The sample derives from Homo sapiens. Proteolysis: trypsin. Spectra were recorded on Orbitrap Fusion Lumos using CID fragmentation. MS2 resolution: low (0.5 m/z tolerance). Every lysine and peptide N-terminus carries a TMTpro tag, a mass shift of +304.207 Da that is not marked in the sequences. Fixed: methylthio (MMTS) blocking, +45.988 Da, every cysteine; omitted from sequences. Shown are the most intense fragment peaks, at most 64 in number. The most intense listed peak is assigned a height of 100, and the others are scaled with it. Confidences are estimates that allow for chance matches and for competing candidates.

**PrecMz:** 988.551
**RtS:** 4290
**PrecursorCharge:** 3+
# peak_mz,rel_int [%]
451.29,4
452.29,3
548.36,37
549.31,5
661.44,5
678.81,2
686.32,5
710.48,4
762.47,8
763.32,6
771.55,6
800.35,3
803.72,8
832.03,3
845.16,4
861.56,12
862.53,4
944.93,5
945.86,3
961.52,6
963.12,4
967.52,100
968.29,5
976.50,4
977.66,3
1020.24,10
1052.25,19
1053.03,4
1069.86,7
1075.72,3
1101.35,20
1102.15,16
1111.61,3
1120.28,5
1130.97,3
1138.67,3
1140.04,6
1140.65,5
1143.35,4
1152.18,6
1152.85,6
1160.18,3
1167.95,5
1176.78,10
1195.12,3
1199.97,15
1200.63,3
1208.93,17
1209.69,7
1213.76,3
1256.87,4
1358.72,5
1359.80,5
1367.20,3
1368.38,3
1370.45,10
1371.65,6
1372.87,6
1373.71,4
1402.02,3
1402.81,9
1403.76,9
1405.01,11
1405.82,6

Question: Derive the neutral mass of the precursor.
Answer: Taking the proton mass 1.00728 off the m/z and then multiplying by 3 gives 2962.631 Da.

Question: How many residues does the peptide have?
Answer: The peptide is 19 residues long.

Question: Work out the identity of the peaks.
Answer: 451.29 y1; 548.36 y2; 661.44 y3; 762.47 y4; 861.56 y5; 976.50 y6; 1075.72 y7; 1358.72 y10; 1256.87 y18(2+); 686.32 b3; 803.72 b9(2+); 944.93 b12(2+); 1052.25 b14(2+); 1101.35 b15(2+); 1152.18 b16(2+); 1208.93 b17(2+); 1402.81 b7-NH3; 1199.97 b17-H2O(2+) or b17-NH3(2+); 549.31 y2+i; 862.53 y5+i; 977.66 y6+i; 1403.76 b7-NH3+i

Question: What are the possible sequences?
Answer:
1. FSM(+15.99)PGFKGEGPEVDVTLPK | 99%

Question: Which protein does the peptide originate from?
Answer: Neuroblast differentiation-associated protein AHNAK (AHNAK, Q09666), residues 3610 to 3628.

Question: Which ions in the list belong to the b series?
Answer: b3, b9, b12, b14, b15, b16 and b17.